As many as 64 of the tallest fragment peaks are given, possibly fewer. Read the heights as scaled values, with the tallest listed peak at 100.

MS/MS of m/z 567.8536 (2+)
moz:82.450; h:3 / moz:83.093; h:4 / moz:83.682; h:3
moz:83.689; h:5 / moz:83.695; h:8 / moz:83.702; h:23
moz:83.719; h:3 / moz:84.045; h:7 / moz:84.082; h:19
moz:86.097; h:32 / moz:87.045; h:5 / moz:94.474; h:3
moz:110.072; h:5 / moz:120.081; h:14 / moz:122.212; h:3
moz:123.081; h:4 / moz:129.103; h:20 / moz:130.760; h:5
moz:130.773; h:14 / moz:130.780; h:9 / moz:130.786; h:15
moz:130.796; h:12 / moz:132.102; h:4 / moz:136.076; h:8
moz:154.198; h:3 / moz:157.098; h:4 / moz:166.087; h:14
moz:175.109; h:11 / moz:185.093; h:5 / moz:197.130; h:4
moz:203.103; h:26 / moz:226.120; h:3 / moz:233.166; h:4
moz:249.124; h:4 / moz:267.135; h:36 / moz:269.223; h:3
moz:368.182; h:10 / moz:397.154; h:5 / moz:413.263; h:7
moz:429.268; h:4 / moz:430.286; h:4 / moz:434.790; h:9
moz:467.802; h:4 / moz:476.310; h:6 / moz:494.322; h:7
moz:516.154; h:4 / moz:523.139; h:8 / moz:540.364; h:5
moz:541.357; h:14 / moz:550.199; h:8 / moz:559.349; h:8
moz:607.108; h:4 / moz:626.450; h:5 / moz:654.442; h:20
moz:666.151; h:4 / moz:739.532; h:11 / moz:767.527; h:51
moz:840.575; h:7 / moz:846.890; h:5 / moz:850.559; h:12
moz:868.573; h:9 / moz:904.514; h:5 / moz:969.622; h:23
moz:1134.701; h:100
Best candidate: RQKKLLTTF, firm
Modified residues: none; Chemical formula: C52H91N15O13; Share of listed intensity explained: 59%; Taxon: Homo sapiens; Precursor neutral mass: 1133.693 Da; Order taken from the database: R1-K3
Ions assigned:
moz:82.450; h:3; annotation:n/a / moz:83.093; h:4; annotation:n/a / moz:83.682; h:3; annotation:n/a
moz:83.689; h:5; annotation:n/a / moz:83.695; h:8; annotation:n/a / moz:83.702; h:23; annotation:n/a
moz:83.719; h:3; annotation:n/a / moz:84.045; h:7; annotation:Q-NH3 immonium / moz:84.082; h:19; annotation:K-NH3 immonium
moz:86.097; h:32; annotation:L/I immonium / moz:87.045; h:5; annotation:n/a / moz:94.474; h:3; annotation:n/a
moz:110.072; h:5; annotation:n/a / moz:120.081; h:14; annotation:F immonium / moz:122.212; h:3; annotation:n/a
moz:123.081; h:4; annotation:n/a / moz:129.103; h:20; annotation:n/a / moz:130.760; h:5; annotation:n/a
moz:130.773; h:14; annotation:n/a / moz:130.780; h:9; annotation:n/a / moz:130.786; h:15; annotation:n/a
moz:130.796; h:12; annotation:n/a / moz:132.102; h:4; annotation:n/a / moz:136.076; h:8; annotation:n/a
moz:154.198; h:3; annotation:n/a / moz:157.098; h:4; annotation:n/a / moz:166.087; h:14; annotation:y1
moz:175.109; h:11; annotation:n/a / moz:185.093; h:5; annotation:n/a / moz:197.130; h:4; annotation:n/a
moz:203.103; h:26; annotation:n/a / moz:226.120; h:3; annotation:n/a / moz:233.166; h:4; annotation:n/a
moz:249.124; h:4; annotation:y2-H2O / moz:267.135; h:36; annotation:y2 / moz:269.223; h:3; annotation:n/a
moz:368.182; h:10; annotation:y3 / moz:397.154; h:5; annotation:n/a / moz:413.263; h:7; annotation:b3
moz:429.268; h:4; annotation:internal-LLTT / moz:430.286; h:4; annotation:n/a / moz:434.790; h:9; annotation:b7 2+
moz:467.802; h:4; annotation:n/a / moz:476.310; h:6; annotation:b8-H2O 2+ / moz:494.322; h:7; annotation:n/a
moz:516.154; h:4; annotation:n/a / moz:523.139; h:8; annotation:n/a / moz:540.364; h:5; annotation:n/a
moz:541.357; h:14; annotation:b4 / moz:550.199; h:8; annotation:n/a / moz:559.349; h:8; annotation:n/a
moz:607.108; h:4; annotation:n/a / moz:626.450; h:5; annotation:a5 / moz:654.442; h:20; annotation:b5
moz:666.151; h:4; annotation:n/a / moz:739.532; h:11; annotation:a6 / moz:767.527; h:51; annotation:b6
moz:840.575; h:7; annotation:a7 / moz:846.890; h:5; annotation:n/a / moz:850.559; h:12; annotation:b7-H2O
moz:868.573; h:9; annotation:b7 / moz:904.514; h:5; annotation:n/a / moz:969.622; h:23; annotation:b8
moz:1134.701; h:100; annotation:parent

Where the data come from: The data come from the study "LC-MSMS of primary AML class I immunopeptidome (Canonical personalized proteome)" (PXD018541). organism=Homo sapiens. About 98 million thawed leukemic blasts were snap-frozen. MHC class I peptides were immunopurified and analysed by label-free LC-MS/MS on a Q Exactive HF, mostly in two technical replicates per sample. Recorded for this sample: material: leukemic blasts; clinical group: acute myeloid leukemia; extract: MHC class I peptides. No enzymatic digestion preceded the measurement of these peptides. Instrument used: Q Exactive HF.